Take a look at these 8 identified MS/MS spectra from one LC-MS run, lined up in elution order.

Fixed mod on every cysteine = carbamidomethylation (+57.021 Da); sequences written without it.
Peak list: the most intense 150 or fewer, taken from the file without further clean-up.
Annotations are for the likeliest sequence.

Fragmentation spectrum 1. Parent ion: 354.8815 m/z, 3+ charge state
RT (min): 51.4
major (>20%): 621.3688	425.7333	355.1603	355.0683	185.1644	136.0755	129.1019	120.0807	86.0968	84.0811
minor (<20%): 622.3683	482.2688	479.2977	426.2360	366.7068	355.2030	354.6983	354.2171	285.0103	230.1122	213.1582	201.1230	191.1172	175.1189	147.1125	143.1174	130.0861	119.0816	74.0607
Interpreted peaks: y1 = 147.1125, y1++ = 74.0607, y4 = 479.2977, y6 = 621.3688, b2 = 213.1582, y1-H2O = 129.1019, y1-NH3 = 130.0861, y7-NH3++ = 366.7068, a2 = 185.1644, int VT = 201.1230, int TQ = 230.1122, immonium K-NH3 = 84.0811, immonium L/I = 86.0968, immonium F = 120.0807, y6 isotope = 622.3683
Peptide candidates: {"LVTQAAGFKK": "90%"}
Molecular formula: C49H83N13O13 | Error: -0.6 ppm | Species: Pseudomonas putida

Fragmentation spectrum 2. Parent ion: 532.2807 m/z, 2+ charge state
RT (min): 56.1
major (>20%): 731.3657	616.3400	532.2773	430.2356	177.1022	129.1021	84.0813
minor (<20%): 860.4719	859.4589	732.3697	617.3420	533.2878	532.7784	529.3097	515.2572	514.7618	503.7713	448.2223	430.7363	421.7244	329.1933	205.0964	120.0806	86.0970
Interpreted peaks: y3 = 329.1933, y5 = 529.3097, y6 = 616.3400, y7 = 731.3657, y8 = 859.4589, y8++ = 430.2356, y9++ = 503.7713, b2 = 205.0964, b4 = 448.2223, y8-NH3++ = 421.7244, a2 = 177.1022, p++ = 532.2773, immonium K-NH3 = 84.0813, immonium L/I = 86.0970, immonium F = 120.0806, y8++ isotope = 430.7363, p++ isotope = 532.7784, y6 isotope = 617.3420, y7 isotope = 732.3697
Peptide candidates: {"GFKDSSLGPR": "99%"}
Molecular formula: C46H74N14O15 | Error: +1.0 ppm

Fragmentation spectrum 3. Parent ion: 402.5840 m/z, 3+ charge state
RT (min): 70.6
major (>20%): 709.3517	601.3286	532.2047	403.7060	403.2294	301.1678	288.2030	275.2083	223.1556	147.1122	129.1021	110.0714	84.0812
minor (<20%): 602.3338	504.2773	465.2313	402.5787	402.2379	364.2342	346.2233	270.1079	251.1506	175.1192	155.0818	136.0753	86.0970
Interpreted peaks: y1 = 175.1192, y2 = 288.2030, y4 = 504.2773, y5 = 601.3286, y5++ = 301.1678, b2 = 251.1506, b3 = 364.2342, b3-H2O = 346.2233, a2 = 223.1556, immonium K-NH3 = 84.0812, immonium L/I = 86.0970, immonium H = 110.0714, y5 isotope = 602.3338
Peptide candidates: {"HILIKPSEIR": "99%"}
Molecular formula: C55H96N16O14 | Error: +0.8 ppm | Species: Pseudomonas putida

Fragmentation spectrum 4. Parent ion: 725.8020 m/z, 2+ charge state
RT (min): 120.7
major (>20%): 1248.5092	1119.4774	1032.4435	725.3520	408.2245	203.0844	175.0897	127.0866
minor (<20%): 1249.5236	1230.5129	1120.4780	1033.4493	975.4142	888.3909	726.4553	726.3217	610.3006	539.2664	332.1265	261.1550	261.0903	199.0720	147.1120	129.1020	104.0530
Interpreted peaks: y1 = 147.1120, y2 = 261.1550, y3 = 408.2245, y4 = 539.2664, y5 = 610.3006, y7 = 888.3909, y8 = 975.4142, y9 = 1032.4435, y10 = 1119.4774, y11 = 1248.5092, b2 = 203.0844, b3 = 332.1265, y1-H2O = 129.1020, y11-H2O = 1230.5129, a2 = 175.0897, int ME = 261.0903, immonium M = 104.0530, y9 isotope = 1033.4493, y10 isotope = 1120.4780
Peptide candidates: {"AMESGSYDAMFNK": "99%"}
Molecular formula: C61H91N15O22S2 | Error: -0.7 ppm | Species: Pseudomonas putida

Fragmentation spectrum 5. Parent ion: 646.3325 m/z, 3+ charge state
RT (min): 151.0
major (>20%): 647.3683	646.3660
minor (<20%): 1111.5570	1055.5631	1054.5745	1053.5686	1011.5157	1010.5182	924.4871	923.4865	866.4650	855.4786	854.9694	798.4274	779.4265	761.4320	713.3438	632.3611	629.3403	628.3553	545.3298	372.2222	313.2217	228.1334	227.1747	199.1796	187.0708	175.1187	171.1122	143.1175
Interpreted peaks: y5 = 545.3298, y6 = 632.3611, y7 = 779.4265, y8 = 866.4650, y9 = 923.4865, y10 = 1010.5182, y11 = 1111.5570, b2 = 171.1122, b3 = 228.1334, b8 = 713.3438, a2 = 143.1175, int GE = 187.0708, y9 isotope = 924.4871, y10 isotope = 1011.5157
Peptide candidates: {"VAGIGEGEITSGSFSPTLSK": "99%"}
Molecular formula: C84H137N21O31 | Error: -1.7 ppm | Species: Pseudomonas putida

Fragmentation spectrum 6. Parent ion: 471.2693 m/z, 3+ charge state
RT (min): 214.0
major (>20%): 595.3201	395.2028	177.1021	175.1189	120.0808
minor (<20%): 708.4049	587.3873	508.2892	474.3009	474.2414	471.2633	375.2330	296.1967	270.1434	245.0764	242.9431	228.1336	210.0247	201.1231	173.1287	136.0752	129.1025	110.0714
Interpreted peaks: y1 = 175.1189, y3 = 395.2028, y4 = 508.2892, y5 = 595.3201, y6 = 708.4049, a2 = 177.1021, int LS-CO = 173.1287, int LS = 201.1231, immonium F = 120.0808, immonium Y = 136.0752
Peptide candidates: {"GFTSVVILSLGYR": "85%"}
Molecular formula: C66H106N16O18 | Error: -0.7 ppm | Species: Pseudomonas putida

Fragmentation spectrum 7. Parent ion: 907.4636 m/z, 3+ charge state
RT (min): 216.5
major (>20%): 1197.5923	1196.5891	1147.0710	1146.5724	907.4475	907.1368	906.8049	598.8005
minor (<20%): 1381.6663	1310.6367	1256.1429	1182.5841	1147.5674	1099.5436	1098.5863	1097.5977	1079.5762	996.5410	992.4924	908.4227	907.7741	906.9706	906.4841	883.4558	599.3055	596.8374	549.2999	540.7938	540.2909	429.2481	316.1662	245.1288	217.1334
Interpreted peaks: y9 = 1099.5436, y10 = 1196.5891, y10++ = 598.8005, y11 = 1310.6367, y12 = 1381.6663, y20++ = 1146.5724, b4 = 429.2481, b8 = 883.4558, b9 = 996.5410, b10 = 1097.5977, b10-H2O = 1079.5762, int PF-CO = 217.1334, int PF = 245.1288, int PFA = 316.1662, y10++ isotope = 599.3055, y20++ isotope = 1147.0710, y20++ 2nd isotope = 1147.5674, y10 isotope = 1197.5923
Peptide candidates: {"IPFAPDIEITLEANPGTFEQDKFK": "90%"}
Molecular formula: C126H190N28O39 | Error: -2.0 ppm | Species: Pseudomonas putida

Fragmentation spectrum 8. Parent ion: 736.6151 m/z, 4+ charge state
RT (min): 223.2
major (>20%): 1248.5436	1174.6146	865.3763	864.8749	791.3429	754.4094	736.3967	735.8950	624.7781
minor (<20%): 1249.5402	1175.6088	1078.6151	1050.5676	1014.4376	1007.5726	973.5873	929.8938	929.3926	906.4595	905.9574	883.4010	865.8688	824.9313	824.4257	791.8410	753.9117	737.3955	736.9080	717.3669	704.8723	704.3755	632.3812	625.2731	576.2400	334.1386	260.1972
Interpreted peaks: y7 = 883.4010, y8 = 1014.4376, y9++ = 576.2400, y10 = 1248.5436, y10++ = 624.7781, y13++ = 791.3429, y14++ = 864.8749, y15++ = 929.3926, b8 = 973.5873, int EFG = 334.1386, y13++ isotope = 791.8410, y14++ isotope = 865.3763, y15++ isotope = 929.8938, y10 isotope = 1249.5402
Peptide candidates: {"KLFKEVLDLEFGEFPHMTFEEAMR": "90%"}
Molecular formula: C136H203N31O38S2 | Error: -1.1 ppm | Species: Pseudomonas putida

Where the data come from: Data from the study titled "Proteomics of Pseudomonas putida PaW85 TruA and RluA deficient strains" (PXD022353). Source organism: Pseudomonas putida KT2440. Conditions of this sample: strain: PaW85 (KT2440 isogenic); material: whole cells; genotype: truA deletion; medium: M9 glucose + casamino acids; time: mid-log phase. The digestion used trypsin. The instrument used was LTQ Orbitrap XL.